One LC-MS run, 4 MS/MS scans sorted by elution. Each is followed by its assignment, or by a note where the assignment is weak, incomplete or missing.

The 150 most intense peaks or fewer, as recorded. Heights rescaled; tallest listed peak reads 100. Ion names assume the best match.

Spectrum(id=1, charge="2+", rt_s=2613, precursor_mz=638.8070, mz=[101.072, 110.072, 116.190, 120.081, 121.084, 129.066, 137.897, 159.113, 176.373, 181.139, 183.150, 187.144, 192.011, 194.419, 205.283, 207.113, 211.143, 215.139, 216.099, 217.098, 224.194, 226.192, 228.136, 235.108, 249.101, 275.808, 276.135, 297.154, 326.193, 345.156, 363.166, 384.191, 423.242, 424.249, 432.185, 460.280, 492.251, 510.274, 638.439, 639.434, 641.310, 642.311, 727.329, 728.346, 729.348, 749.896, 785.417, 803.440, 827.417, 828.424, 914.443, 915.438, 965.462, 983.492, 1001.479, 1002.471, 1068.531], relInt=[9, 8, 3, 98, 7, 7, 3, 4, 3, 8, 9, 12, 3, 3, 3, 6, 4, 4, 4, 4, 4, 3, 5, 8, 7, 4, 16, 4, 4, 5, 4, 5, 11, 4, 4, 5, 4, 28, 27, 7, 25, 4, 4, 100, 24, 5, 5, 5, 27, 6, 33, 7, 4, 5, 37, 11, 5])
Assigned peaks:
181.139 y1 +R[Label:13C(6)]
423.242 y5
510.274 y6 +S
641.310 y7 +M
728.346 y8 +S
827.417 y9 +V
914.443 y10 +S
1001.479 y11 +S
129.066 b2 +GA
276.135 b3 +F
363.166 b4 +S
345.156 b4-H2O
432.185 b5-H2O
101.072 a2
207.113 internal FS-CO
217.098 internal FS-H2O
235.108 internal FS
120.081 imm F
121.084 imm F 13C
424.249 y5 13C
642.311 y7 13C
729.348 y8 13C
828.424 y9 13C
Top hit: GAFSSVSMSGGAGR[Label:13C(6)] 0.99
PTMs: a heavy SILAC label on R14; Bonds covered: 9 of 13; Source protein: Keratin, type II cytoskeletal 4 (KRT4, P19013); Residues the ladder does not order: G1-A2, G10-G13

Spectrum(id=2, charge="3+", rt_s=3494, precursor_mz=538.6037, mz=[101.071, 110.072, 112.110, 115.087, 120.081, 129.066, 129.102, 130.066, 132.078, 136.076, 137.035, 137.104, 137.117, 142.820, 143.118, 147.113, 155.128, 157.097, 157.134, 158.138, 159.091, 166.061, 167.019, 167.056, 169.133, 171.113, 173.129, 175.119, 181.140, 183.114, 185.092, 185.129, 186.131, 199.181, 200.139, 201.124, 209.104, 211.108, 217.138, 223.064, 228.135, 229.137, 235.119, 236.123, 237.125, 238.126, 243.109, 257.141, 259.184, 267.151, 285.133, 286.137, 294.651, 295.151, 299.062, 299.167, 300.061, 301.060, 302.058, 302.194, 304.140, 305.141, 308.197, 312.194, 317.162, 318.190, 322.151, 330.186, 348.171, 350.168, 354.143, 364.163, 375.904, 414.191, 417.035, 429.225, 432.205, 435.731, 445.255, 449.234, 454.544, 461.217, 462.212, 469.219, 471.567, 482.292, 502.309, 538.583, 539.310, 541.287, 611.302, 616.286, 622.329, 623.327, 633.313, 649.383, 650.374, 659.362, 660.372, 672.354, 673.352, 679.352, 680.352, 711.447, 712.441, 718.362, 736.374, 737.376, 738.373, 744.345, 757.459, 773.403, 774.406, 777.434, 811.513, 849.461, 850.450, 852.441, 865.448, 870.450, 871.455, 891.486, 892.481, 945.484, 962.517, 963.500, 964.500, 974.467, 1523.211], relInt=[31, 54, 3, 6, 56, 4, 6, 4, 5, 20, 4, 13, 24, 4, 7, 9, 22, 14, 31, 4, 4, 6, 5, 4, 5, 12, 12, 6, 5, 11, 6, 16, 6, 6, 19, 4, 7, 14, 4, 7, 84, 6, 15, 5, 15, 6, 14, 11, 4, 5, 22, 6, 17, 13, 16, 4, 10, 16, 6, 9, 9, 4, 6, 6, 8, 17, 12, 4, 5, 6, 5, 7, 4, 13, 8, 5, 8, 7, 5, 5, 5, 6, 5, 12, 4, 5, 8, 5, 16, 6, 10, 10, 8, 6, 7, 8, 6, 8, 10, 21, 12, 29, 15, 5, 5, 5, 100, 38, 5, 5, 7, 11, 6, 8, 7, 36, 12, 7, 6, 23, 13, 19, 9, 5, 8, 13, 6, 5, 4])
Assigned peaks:
155.128 y1 +K[Label:13C(6)15N(2)]
302.194 y2 +F
672.354 y5 +NQQ
773.403 y6 +T
870.450 y7 +P
435.731 y7 2+
185.092 b2 +SP
322.151 b3 +H
469.219 b4 +F
616.286 b5 +F
744.345 b6 +Q
137.117 y1-H2O
541.287 y4-NH3
852.441 y7-H2O
304.140 b3-H2O
364.163 b6-NH3 2+
157.097 a2
432.205 internal HFF
101.071 imm Q
110.072 imm H
120.081 imm F
305.141 b3-H2O 13C
673.352 y5 13C
774.406 y6 13C
871.455 y7 13C
Top hit: SPHFFQPTNQQFK[Label:13C(6)15N(2)] 0.99
PTMs: a heavy SILAC label on K13; Bonds covered: 9 of 12; Source protein: THO complex subunit 1 (THOC1, Q96FV9); Residues the ladder does not order: S1-P2, N9-Q11

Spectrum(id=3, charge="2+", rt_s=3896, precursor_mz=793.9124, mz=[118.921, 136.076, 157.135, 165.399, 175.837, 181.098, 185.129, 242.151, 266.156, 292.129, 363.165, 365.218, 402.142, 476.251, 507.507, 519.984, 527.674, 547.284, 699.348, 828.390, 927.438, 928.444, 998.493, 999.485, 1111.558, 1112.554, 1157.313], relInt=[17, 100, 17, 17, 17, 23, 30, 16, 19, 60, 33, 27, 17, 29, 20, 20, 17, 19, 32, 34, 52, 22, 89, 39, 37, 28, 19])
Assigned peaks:
699.348 y6
828.390 y7 +E
927.438 y8 +V
998.493 y9 +A
1111.558 y10 +L
185.129 b2 +IA
476.251 b4 +YQ
266.156 y2-NH3
547.284 y10-H2O 2+
157.135 a2
242.151 internal QL
292.129 internal YQ
363.165 internal AYQ
136.076 imm Y
928.444 y8 13C
1112.554 y10 13C
Top hit: IAYQLAVEAESEQK[Label:13C(6)15N(2)] 0.90
PTMs: a heavy SILAC label on K14; Bonds covered: 6 of 13; Source protein: Coatomer subunit beta' (COPB2, P35606); Residues the ladder does not order: I1-A2, Y3-Q4, A9-K14

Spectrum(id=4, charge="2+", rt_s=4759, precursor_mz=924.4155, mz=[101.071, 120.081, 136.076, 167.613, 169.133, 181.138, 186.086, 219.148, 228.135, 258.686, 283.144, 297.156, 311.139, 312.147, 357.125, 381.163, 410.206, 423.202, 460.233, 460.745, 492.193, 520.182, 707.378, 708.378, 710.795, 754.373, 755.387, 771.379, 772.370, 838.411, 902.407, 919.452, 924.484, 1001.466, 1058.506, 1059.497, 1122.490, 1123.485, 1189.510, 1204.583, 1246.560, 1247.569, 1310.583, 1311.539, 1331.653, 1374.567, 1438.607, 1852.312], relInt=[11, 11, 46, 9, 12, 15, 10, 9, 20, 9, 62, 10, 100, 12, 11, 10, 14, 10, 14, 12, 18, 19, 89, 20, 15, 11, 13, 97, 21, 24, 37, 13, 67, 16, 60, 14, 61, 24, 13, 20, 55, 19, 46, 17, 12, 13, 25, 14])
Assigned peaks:
181.138 y1 +R[Label:13C(6)]
771.379 y7
902.407 y8 +M
1122.490 y10 +GY
1310.583 y12 +GM
1438.607 y13 +Q
311.139 b2 +YF
410.206 b3 +V
707.378 y7-CH4SO
838.411 y8-CH4SO
1246.560 y12-CH4SO
710.795 y13-H2O 2+
283.144 a2
186.086 internal QG
228.135 internal VQ
101.071 imm Q
120.081 imm F
136.076 imm Y
708.378 y7-CH4SO 13C
1123.485 y10 13C
1247.569 y12-CH4SO 13C
Top hit: YFVQGMGYMPSASM[Oxidation]TR[Label:13C(6)] 0.80; or YFVQGMGYM[Oxidation]PSASMTR[Label:13C(6)] 0.05
Source protein: Protein NDRG1 (NDRG1, Q92597)

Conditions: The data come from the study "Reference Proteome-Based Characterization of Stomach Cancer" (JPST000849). The biological source of the sample is Homo sapiens. Sample conditions: strain: SNU-1; material: cells; health: stomach cancer; fraction: fraction 7. Protease: trypsin. Setup: Q Exactive, HCD.